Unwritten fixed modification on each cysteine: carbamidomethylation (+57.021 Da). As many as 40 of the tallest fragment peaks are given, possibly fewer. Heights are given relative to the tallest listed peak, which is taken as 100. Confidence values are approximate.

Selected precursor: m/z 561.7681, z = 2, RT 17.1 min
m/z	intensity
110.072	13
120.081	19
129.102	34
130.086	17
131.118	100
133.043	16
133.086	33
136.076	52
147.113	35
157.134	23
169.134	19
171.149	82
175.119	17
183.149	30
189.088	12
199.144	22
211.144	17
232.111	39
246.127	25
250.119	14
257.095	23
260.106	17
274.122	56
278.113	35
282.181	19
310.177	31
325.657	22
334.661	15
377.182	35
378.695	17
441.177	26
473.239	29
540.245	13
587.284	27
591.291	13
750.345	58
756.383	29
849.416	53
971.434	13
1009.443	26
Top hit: LCVYNYYK 0.99
Precursor mass error: +0.1 ppm
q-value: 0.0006
Neutral mass: 1121.522 Da
Interpreted peaks:
* 129.10 = y1-18
* 130.09 = y1-17
* 133.04 = imm(C(cam))
* 136.08 = imm(Y)
* 147.11 = y1
* 246.13 = a2
* 274.12 = b2
* 310.18 = y2
* 377.18 = int. VYN
* 441.18 = int. YNY
* 473.24 = y3
* 540.25 = int. VYNY
* 587.28 = y4
* 750.35 = y5
* 849.42 = y6
* 1009.44 = y7

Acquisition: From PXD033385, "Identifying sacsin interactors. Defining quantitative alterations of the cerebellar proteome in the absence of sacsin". The study's record names Homo sapiens and Mus musculus. Experimental condition: strain: SH-SY5Y; material: SH-SY5Y cells differentiated into neurons; genotype: SACS knockout; treatment: anti-sacsin immunoprecipitation; extract: sacsin immunoprecipitation eluate; method: Q Exactive HF. Cleaved with trypsin. Peptide fragmentation: HCD.